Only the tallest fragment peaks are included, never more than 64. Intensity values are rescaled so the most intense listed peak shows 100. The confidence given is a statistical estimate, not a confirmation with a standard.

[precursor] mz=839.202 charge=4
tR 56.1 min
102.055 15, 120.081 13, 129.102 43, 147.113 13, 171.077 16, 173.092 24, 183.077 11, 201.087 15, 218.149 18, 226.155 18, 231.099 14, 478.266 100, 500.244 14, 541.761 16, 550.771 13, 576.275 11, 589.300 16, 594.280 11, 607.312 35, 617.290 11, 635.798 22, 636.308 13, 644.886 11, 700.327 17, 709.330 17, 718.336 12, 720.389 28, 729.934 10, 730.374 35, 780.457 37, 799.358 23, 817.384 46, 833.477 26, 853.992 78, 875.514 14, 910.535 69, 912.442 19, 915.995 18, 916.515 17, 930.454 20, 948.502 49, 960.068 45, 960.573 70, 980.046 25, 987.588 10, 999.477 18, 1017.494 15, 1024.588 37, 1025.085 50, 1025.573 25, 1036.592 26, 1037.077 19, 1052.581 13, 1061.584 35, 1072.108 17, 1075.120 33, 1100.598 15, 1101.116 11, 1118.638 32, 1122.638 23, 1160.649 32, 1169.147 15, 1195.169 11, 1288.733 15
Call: EAPKFEDLSTSTEVLFTGIKVIDLIEPYAK
Chance of being right: 99%
Other candidates: none
Modified residues: none | Elemental formula: C155H245N33O49 | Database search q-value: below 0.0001 | Precursor neutral mass: 3352.779 Da | Stretches of unproven order: E1-A2, P3-D7, G18-I19, P27-Y28
Ions assigned:
478.266	y4
853.992	y15²⁺
960.573	y17²⁺ isotope
910.535	y16²⁺
1025.085	y18²⁺ isotope
948.502	y8
817.384	b7
960.068	y17²⁺
129.102	y1-H2O
780.457	y14²⁺
1024.588	y18²⁺
730.374	int PKFEDL
607.312	y5
1061.584	y9
1075.120	y19²⁺
1160.649	y10
1118.638	y20²⁺
720.389	y6
833.477	y7
173.092	a2
799.358	b7-H2O
930.454	b8
912.442	b8-H2O
999.477	b9-H2O
218.149	y2
226.155	int PK
709.330	b13-H2O²⁺
589.300	y5-H2O
1169.147	y21²⁺
1288.733	y11
1017.494	b9
102.055	a1
201.087	b2
231.099	int TE
500.244	b9-H2O²⁺
147.113	y1
120.081	imm. F
550.771	b10-H2O²⁺
718.336	b13²⁺
617.290	int PKFED
594.280	b11-H2O²⁺
183.077	b2-H2O
644.886	y11²⁺
729.934	y13²⁺

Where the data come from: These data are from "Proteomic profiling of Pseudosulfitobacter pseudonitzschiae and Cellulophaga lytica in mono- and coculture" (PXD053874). The study covers Cellulophaga lytica and Pseudosulfitobacter pseudonitzschiae. Sample details: material: cells from agar colonies; medium: RMAR agar (1.2% agar). Digestion was done with trypsin. Spectra were recorded on Orbitrap Exploris 480 using HCD fragmentation.